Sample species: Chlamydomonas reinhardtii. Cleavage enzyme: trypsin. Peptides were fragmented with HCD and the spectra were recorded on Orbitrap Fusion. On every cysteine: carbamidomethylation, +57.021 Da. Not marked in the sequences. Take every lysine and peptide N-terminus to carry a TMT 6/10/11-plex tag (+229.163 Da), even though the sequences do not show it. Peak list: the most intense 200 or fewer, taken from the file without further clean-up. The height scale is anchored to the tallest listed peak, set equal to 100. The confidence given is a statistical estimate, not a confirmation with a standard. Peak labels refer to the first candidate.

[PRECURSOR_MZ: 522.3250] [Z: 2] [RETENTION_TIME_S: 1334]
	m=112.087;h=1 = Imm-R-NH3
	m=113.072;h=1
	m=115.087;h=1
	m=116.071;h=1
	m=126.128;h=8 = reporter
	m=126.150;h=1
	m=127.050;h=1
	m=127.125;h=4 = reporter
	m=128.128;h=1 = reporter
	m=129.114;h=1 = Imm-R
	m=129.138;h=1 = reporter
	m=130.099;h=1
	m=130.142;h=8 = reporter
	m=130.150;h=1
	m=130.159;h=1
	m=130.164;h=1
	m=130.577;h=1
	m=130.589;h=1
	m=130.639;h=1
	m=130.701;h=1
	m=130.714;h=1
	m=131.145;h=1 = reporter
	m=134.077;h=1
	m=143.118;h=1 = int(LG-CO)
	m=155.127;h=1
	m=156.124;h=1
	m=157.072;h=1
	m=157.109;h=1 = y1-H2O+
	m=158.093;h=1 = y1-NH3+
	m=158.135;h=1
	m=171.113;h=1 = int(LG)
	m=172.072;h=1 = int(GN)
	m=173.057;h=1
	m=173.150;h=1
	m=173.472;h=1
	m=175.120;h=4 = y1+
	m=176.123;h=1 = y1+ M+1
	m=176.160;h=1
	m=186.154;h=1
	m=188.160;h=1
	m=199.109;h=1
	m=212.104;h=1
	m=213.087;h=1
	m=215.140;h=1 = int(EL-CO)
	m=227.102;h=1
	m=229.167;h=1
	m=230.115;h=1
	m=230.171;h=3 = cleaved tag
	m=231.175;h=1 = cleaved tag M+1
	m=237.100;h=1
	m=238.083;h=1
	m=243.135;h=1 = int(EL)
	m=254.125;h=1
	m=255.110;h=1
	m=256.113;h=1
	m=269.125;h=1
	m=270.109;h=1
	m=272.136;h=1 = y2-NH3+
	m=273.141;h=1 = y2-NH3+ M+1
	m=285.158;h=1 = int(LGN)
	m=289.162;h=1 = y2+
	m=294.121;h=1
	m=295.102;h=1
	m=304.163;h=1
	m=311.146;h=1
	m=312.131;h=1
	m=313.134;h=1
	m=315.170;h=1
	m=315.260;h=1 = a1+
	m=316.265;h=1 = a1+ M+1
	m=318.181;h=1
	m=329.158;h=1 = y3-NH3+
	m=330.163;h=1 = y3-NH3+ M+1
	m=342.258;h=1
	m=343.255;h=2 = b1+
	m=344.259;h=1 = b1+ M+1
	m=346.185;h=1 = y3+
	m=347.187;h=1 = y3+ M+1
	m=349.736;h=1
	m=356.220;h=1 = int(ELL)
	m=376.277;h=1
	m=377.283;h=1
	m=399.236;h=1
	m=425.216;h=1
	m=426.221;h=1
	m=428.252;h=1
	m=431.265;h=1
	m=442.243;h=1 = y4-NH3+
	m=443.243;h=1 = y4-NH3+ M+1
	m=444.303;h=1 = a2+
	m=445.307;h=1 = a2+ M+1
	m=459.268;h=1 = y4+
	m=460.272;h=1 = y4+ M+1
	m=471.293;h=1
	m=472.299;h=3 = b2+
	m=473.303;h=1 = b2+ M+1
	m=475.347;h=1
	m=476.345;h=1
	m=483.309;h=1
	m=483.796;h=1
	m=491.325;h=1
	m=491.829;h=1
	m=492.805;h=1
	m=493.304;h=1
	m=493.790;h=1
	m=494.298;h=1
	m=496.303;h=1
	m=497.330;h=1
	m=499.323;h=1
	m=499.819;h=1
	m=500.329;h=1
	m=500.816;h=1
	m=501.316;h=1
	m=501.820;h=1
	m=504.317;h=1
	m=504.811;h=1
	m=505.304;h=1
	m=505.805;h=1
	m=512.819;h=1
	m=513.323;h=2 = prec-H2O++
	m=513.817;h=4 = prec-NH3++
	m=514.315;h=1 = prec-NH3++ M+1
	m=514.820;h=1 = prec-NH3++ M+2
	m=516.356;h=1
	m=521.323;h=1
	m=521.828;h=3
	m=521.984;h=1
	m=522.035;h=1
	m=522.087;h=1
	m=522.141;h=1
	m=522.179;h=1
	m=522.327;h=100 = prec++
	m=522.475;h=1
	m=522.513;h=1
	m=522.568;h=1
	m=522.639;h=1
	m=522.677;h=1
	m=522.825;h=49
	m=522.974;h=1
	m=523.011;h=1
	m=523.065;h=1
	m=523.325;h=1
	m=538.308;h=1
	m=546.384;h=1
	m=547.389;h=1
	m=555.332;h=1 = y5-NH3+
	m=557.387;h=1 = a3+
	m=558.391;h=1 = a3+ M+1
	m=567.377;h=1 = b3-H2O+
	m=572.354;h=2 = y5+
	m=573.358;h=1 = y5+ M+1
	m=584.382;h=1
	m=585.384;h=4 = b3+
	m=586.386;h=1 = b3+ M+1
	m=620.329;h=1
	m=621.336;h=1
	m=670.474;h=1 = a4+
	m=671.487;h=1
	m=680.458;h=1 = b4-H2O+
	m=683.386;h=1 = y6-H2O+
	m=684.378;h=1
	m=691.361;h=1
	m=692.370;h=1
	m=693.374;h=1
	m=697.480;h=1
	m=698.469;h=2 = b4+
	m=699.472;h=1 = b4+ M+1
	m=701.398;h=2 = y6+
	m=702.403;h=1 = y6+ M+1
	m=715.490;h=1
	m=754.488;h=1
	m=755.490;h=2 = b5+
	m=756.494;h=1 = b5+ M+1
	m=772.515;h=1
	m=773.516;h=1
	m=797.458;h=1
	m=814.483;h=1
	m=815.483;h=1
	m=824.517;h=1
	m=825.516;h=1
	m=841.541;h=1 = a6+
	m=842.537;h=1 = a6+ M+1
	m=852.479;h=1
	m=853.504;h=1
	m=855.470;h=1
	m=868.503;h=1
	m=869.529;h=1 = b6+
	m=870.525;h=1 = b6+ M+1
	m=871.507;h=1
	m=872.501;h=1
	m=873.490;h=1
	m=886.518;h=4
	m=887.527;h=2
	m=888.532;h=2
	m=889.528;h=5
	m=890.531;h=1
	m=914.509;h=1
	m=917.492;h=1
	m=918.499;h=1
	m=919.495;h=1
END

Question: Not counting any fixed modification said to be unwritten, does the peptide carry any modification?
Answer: No, nothing to report.

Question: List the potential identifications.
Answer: LELLGNR
Certainty: 0.99

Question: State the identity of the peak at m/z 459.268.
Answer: The identity of the m/z 459.268 peak is y4+: the last 4 residues (LGNR), charge 1+.